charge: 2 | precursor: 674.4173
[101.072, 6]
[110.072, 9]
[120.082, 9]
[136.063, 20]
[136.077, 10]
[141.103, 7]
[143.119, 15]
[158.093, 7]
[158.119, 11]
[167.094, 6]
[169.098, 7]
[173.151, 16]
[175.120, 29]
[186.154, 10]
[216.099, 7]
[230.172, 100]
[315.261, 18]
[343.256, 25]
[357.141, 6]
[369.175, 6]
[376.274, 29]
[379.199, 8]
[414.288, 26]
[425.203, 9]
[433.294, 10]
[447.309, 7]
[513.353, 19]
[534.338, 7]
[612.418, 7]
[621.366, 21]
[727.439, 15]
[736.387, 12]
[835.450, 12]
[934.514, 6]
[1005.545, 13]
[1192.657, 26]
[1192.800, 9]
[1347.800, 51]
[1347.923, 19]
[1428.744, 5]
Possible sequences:
#1 [TMT6plex]-IAVVDSTGK[TMT6plex], confident
Mods: a TMT 6/10/11-plex tag on the N-terminus and a TMT 6/10/11-plex tag on K9
Formula: C54[13C]8H108N12[15N]2O18
Mass error: +1.9 ppm
Matched intensity: 33%
Cleavages seen: 8 of 8
Precursor neutral mass: 1346.820 Da
Residues whose order the peaks leave open: none
Annotation:
315.261  a1
343.256  b1
376.274  y1
414.288  b2
433.294  y2
513.353  b3
534.338  y3
612.418  b4
621.366  y4
727.439  b5
736.387  y5
835.450  y6
934.514  y7

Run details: Source organism: Cupriavidus necator H16. The sample: strain: H16; material: cells. Protein cleavage by trypsin. These spectra were measured on Q Exactive. Fragments with a clear isotope pattern were recalculated as singly charged ions.